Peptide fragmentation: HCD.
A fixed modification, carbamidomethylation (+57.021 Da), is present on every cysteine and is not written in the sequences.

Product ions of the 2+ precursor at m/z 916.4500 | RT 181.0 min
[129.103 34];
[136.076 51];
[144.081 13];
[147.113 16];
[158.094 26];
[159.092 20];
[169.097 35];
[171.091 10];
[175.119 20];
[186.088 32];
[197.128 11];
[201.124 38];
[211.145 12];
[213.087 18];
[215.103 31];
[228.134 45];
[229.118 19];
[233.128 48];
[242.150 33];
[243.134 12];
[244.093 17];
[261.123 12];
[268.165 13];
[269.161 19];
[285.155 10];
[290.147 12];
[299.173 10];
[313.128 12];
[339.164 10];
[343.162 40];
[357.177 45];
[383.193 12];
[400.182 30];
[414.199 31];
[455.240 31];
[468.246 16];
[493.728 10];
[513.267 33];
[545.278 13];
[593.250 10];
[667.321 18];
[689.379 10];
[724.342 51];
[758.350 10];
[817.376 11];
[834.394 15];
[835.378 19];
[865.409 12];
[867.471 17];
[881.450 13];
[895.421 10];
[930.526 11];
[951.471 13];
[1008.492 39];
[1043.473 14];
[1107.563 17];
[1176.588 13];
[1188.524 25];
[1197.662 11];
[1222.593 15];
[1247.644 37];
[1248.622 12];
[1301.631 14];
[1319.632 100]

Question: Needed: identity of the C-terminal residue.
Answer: Leucine or isoleucine, L/I.

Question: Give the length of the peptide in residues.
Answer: Its length is 17 residues.

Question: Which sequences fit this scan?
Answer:
1. VDINAPDVGVQGPDWHL: 99%

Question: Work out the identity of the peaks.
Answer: 159.092: imm W; 215.103: b2; 269.161: y2; 285.155: internal-GVQ; 299.173: internal-INA; 343.162: internal-DIN; 383.193: internal-APDV; 414.199: internal-DINA; 455.240: y3; 468.246: internal-PDVGV; 513.267: b5; 545.278: y10-H2O(2+); 667.321: y5; 724.342: y6; 834.394: y7-H2O; 835.378: y7-NH3; 881.450: b9; 951.471: y8; 1008.492: y9; 1107.563: y10; 1222.593: y11; 1301.631: y12-H2O; 1319.632: y12